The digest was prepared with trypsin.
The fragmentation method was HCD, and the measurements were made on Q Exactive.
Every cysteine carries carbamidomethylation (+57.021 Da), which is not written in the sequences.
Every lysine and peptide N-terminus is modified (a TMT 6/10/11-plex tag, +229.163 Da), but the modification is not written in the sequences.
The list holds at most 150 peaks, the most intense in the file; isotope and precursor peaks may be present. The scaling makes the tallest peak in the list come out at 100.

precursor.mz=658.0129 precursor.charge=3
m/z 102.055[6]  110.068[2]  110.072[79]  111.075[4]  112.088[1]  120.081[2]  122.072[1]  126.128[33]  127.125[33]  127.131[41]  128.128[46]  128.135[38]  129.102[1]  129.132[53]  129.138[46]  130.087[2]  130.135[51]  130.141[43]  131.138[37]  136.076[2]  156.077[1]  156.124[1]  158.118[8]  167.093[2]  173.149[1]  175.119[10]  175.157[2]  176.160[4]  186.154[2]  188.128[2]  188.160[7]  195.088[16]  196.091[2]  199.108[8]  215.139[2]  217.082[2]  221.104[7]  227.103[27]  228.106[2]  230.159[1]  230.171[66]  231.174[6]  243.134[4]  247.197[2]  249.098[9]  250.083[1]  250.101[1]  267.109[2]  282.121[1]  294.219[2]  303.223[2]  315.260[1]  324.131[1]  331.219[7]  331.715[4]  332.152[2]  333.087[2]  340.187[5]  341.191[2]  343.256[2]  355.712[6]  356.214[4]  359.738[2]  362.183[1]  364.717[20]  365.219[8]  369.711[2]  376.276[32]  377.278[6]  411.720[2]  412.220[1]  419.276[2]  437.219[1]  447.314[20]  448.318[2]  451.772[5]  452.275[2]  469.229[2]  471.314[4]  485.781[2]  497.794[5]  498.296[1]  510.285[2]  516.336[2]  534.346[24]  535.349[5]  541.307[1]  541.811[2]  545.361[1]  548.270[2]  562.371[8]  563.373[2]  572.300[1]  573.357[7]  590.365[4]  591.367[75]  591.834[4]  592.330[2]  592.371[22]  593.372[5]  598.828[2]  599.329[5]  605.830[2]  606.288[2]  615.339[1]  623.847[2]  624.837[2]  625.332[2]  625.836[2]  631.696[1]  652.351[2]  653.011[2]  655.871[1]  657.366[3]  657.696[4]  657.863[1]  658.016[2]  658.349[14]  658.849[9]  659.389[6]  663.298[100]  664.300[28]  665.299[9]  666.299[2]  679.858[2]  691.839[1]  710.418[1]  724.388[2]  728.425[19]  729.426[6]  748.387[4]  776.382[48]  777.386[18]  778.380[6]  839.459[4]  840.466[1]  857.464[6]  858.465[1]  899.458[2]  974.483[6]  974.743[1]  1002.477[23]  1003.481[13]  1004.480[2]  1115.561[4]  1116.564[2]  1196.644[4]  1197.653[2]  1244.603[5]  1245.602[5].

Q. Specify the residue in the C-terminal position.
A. That is lysine (K).

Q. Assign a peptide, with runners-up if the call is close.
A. TCGDIPELEHGSAK 0.99

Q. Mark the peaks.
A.
| m/z | ion |
|---|---|
| 102.055 | imm E |
| 110.072 | imm H |
| 111.075 | imm H isotope |
| 126.128 | reporter |
| 127.125 | reporter |
| 127.131 | reporter |
| 128.128 | reporter |
| 128.135 | reporter |
| 129.132 | reporter |
| 129.138 | reporter |
| 130.135 | reporter |
| 130.141 | reporter |
| 131.138 | reporter |
| 167.093 | internal-HG-CO |
| 195.088 | internal-HG |
| 196.091 | internal-HG isotope |
| 199.108 | internal-PE-CO |
| 215.139 | internal-EL-CO |
| 227.103 | internal-PE |
| 228.106 | internal-PE isotope |
| 230.171 | whole tag |
| 231.174 | whole tag isotope |
| 243.134 | internal-EL |
| 249.098 | internal-EH-H2O |
| 250.101 | internal-EH-H2O isotope |
| 267.109 | internal-EH |
| 282.121 | internal-HGS |
| 303.223 | a1 |
| 324.131 | internal-EHG |
| 331.219 | b1 |
| 333.087 | internal-CGD |
| 340.187 | internal-IPE |
| 341.191 | internal-IPE isotope |
| 355.712 | y5-H2O++ |
| 356.214 | y5-H2O++ isotope |
| 364.717 | y5++ |
| 365.219 | y5++ isotope |
| 376.276 | y1 |
| 377.278 | y1 isotope |
| 447.314 | y2 |
| 448.318 | y2 isotope |
| 469.229 | internal-PELE |
| 485.781 | y7++ |
| 516.336 | y3-H2O |
| 534.346 | y3 |
| 535.349 | y3 isotope |
| 548.270 | b3 |
| 573.357 | y4-H2O |
| 591.367 | y4 |
| 592.371 | y4 isotope |
| 593.372 | y4 2nd isotope |
| 598.828 | y9++ |
| 606.288 | internal-PELEH |
| 658.016 | p+++ |
| 663.298 | b4 |
| 664.300 | b4 isotope |
| 665.299 | b4 2nd isotope |
| 666.299 | b4 3rd isotope |
| 710.418 | y5-H2O |
| 728.425 | y5 |
| 729.426 | y5 isotope |
| 748.387 | a5 |
| 776.382 | b5 |
| 777.386 | b5 isotope |
| 839.459 | y6-H2O |
| 840.466 | y6-H2O isotope |
| 857.464 | y6 |
| 858.465 | y6 isotope |
| 974.483 | a7 |
| 1002.477 | b7 |
| 1003.481 | b7 isotope |
| 1004.480 | b7 2nd isotope |
| 1115.561 | b8 |
| 1116.564 | b8 isotope |
| 1196.644 | y9 |
| 1197.653 | y9 isotope |
| 1244.603 | b9 |
| 1245.602 | b9 isotope |